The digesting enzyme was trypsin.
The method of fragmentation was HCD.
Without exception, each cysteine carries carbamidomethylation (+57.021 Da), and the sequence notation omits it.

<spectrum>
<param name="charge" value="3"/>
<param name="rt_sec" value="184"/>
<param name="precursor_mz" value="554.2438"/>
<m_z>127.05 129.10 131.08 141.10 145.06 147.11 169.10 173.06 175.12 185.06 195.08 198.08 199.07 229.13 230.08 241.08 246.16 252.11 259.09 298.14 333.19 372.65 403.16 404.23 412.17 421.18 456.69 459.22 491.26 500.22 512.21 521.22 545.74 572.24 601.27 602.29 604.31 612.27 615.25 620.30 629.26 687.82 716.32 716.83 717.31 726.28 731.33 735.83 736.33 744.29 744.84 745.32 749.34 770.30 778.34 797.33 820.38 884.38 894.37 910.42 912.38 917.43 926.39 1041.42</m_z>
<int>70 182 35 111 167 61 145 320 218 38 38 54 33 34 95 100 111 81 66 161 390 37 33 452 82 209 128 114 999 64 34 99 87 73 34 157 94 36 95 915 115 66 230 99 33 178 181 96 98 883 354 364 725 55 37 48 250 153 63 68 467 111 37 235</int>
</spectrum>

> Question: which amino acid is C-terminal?
R, that is, arginine.

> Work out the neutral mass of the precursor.
1659.710 Da, where the mass equals 3 times (m/z − 1.00728).

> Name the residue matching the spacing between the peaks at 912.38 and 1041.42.
Gap 129.04: glutamate (E), residue mass 129.04.

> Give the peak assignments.
175.12 y(1)
246.16 y(2)
333.19 y(3)
404.23 y(4)
491.26 y(5)
620.30 y(6)
749.34 y(7)
820.38 y(8)
917.43 y(9)
459.22 y(9)++
687.82 y(13)++
744.84 y(15)++
173.06 b(2)
230.08 b(3)
500.22 b(6)
615.25 b(7)
744.29 b(8)
372.65 b(8)++
421.18 b(9)++
912.38 b(10)
456.69 b(10)++
1041.42 b(11)
521.22 b(11)++
229.13 y(2)-NH3
602.29 y(6)-H2O
731.33 y(7)-H2O
735.83 y(15)-H2O++
736.33 y(15)-NH3++
726.28 b(8)-H2O
412.17 b(9)-H2O++
894.37 b(10)-H2O
512.21 b(11)-H2O++
145.06 a(2)
884.38 a(10)
141.10 internal PA-CO
169.10 internal PA
241.08 internal EE-H2O
259.09 internal EE
298.14 internal EPA

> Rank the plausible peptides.
DGGGGRDEPAEESASAR
Confidence: firm

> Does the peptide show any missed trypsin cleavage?
The missed-cleavage count is 1, with no cut after R6.